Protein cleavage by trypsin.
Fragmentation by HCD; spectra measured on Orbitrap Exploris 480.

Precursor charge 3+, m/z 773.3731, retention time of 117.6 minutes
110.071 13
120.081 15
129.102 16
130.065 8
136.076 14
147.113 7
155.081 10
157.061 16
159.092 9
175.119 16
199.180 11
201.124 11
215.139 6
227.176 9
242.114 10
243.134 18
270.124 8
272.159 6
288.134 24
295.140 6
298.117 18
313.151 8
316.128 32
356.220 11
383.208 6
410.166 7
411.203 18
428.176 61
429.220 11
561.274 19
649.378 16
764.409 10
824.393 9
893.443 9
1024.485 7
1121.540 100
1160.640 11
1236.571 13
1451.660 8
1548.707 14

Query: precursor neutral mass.
Take the m/z, subtract 1.00728, multiply what remains by 3, and you get 2317.097 Da.

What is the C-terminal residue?
Arginine, i.e. R.

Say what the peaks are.
175.12 = y1, 649.38 = y5, 764.41 = y6, 893.44 = y7, 1024.49 = y8, 1121.54 = y9, 561.27 = y9^2+, 1236.57 = y10, 1451.66 = y13, 1548.71 = y14, 824.39 = y15^2+, 316.13 = b2, 298.12 = b2-H2O, 411.20 = b3-H2O, 288.13 = a2, 155.08 = internal-PG, 199.18 = internal-LI-CO, 215.14 = internal-IE-CO, 227.18 = internal-LI, 242.11 = internal-PGS, 243.13 = internal-IE, 313.15 = internal-PGSA, 356.22 = internal-LIE, 428.18 = internal-PGSAD, 120.08 = imm(F), 159.09 = imm(W)

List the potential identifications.
EWLIEVPGSADPMEDQFAKR
ID confidence: 99%
Not ruled out: none